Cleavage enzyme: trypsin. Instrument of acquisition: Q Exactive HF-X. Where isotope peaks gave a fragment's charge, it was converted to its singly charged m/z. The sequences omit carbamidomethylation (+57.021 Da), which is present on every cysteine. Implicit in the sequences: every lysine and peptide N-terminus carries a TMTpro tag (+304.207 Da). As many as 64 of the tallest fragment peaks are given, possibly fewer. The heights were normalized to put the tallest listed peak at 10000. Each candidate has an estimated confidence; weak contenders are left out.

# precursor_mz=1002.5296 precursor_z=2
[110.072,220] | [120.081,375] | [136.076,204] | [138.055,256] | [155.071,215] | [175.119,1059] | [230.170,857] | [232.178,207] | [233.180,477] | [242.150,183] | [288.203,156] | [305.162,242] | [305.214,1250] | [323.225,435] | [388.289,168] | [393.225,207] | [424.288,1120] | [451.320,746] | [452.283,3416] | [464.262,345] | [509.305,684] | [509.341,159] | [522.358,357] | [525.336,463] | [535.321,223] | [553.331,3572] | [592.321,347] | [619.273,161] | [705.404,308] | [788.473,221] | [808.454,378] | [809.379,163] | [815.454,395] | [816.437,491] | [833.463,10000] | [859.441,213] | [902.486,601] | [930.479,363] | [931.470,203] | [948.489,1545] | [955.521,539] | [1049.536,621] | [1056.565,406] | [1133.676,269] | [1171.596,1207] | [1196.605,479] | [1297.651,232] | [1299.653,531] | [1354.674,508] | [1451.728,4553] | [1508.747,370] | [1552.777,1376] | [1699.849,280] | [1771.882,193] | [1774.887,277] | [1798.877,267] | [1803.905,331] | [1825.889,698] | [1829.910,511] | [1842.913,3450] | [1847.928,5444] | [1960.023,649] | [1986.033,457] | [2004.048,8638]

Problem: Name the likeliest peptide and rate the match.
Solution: FTPGTFTN[+0.9840]QIQAAFR, very high, 99%

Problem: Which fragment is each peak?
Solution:
120.081	imm(F)
175.119	y1
242.150	int QI
305.162	y2-NH3
305.214	tag ion
393.225	y3
424.288	a1
452.283	b1
464.262	y4
525.336	a2
535.321	b2-H2O
553.331	b2
592.321	y5
619.273	int PGTFTN[+0.9840]
705.404	y6
808.454	b5
816.437	y7-NH3
833.463	y7
931.470	y8-NH3
948.489	y8
955.521	b6
1049.536	y9
1056.565	b7
1171.596	b8
1196.605	y10
1297.651	y11
1299.653	b9
1354.674	y12
1451.728	y13
1552.777	y14
2004.048	precursor

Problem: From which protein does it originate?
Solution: Small ribosomal subunit protein uS2 (RPSA, A0A9F2R150), residues 103 to 117.

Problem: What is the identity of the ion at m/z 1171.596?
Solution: That's b8 at m/z 1171.596, in other words the first 8 residues (FTPGTFTN), charge 1+.